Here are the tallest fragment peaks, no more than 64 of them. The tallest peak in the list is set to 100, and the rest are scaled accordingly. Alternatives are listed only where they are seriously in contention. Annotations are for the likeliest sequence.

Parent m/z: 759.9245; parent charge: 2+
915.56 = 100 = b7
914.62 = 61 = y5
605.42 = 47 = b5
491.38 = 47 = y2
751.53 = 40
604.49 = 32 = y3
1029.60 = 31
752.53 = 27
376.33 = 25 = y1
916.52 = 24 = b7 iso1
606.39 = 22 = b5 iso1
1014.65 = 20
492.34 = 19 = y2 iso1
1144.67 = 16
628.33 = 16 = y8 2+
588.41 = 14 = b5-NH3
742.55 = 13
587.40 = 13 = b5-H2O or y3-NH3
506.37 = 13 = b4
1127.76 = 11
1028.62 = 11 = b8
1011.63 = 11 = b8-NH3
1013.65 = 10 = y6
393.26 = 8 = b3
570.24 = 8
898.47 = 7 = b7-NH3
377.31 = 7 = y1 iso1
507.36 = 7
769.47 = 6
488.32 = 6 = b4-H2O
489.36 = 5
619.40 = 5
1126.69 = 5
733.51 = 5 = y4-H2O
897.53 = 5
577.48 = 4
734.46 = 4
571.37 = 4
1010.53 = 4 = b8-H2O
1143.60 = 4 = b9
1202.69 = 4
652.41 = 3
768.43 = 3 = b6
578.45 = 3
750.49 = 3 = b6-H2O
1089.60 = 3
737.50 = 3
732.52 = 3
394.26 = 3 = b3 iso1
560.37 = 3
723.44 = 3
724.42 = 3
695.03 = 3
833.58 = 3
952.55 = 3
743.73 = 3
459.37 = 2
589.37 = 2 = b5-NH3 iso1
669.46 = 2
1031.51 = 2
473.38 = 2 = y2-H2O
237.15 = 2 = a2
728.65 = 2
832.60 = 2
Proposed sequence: TYQLVYFLDK[TMT6plex]
Conf.: very strong, 99%
PTMs: a TMT 6/10/11-plex tag on K10
Monoisotopic mass: 1517.8333 Da
Precursor error: +0.8 ppm
Cleavages seen: 8 of 9
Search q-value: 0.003
Protein: Aminopeptidase B (RNPEP, Q9H4A4)
Residues: 532-541

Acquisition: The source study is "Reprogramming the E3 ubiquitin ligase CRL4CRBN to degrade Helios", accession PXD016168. Organism: Homo sapiens. The sample: run type: fraction series; strain: Jurkat; material: cells; health: T-cell acute lymphoblastic leukemia cell line; time: 4 hours; tmt channels: vehicle (DMSO) x3, ALV1 1 µM, ALV2 1 µM; fraction: 9. The peptides result from digestion with trypsin. Acquisition details: instrument Orbitrap Fusion Lumos, fragmentation CID. Fragment m/z values are accurate only to about 0.5.